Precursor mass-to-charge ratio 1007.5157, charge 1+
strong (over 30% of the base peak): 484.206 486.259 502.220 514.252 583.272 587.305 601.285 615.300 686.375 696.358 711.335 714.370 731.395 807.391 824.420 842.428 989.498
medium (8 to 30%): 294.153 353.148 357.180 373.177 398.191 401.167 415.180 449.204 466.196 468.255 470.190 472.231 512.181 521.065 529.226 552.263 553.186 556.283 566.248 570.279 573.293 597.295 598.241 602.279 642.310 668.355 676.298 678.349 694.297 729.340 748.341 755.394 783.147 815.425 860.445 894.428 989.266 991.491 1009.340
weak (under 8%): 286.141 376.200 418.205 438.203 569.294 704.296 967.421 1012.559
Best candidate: ISIGDEVQF (near certain)
PTMs: none
Matched intensity: 47%
Backbone bonds with an ion: 6 of 8
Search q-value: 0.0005
Source protein: Integrin beta-1 (ITGB1, P05556)
Position in protein: 418-426
Precursor neutral mass: 1006.508 Da
Order not fixed by the main ion series: I3-D5
Marked peaks:
807.391	y7
894.428	y8
486.259	b5
615.300	b6
714.370	b7
842.428	b8
676.298	y6-H2O
597.295	b6-H2O
696.358	b7-H2O
824.420	b8-H2O
587.305	a6
686.375	a7
989.498	p-H2O
286.141	int. IGD
357.180	int. EVQ
373.177	int. SIGD
401.167	int. GDEV
415.180	int. IGDE

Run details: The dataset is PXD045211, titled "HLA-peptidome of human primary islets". The sample is from Homo sapiens. Recorded for this sample: material: pancreatic islets; clinical group: non-diabetic donor; treatment: none (untreated); extract: HLA class I-bound peptides (W6/32 immunoprecipitation). No protease was used to prepare these peptides. Recorded on timsTOF SCP.